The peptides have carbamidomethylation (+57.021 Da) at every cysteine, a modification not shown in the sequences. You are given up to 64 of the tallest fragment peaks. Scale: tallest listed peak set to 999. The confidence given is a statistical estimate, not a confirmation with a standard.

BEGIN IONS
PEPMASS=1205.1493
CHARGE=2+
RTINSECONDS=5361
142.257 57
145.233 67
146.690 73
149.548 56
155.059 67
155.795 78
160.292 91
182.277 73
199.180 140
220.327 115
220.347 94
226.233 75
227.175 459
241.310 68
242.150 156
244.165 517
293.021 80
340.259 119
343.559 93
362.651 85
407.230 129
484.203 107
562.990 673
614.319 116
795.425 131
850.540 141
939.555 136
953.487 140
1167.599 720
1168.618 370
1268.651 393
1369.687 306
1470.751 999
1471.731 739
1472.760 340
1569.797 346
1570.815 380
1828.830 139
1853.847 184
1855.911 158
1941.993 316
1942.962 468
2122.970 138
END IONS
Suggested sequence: LIIQSN[Deamidated]GLVTTTPTSSQFLYPK
ID confidence: almost certain, 98%
Modified residues: deamidation on N6
Formula: C110H177N25O35
Mass error: +0.1 ppm
Share of listed intensity explained: 48%
Bonds covered: 11 of 21
Measured neutral mass: 2408.284 Da
Order not shown by the fragments: S5-L8, P13-S16, Q17-L19, P21-K22
Annotated peaks: a2 = 199.180, b2 = 227.175, int(IQ) = 242.150, y2 = 244.165, b3 = 340.259, y3 = 407.230, y6 = 795.425, b9 = 939.555, y10 = 1167.599, y11 = 1268.651, y12 = 1369.687, y13 = 1470.751, y14 = 1569.797, y18 = 1941.993

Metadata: The biological material was derived from Homo sapiens. Conditions of this sample: strain: NB4; material: cells; medium: RPMI-1640; method: label-free nanoLC-MS/MS, Q Exactive, Top10 HCD. The enzyme used for digestion was trypsin. Spectra were acquired by HCD fragmentation.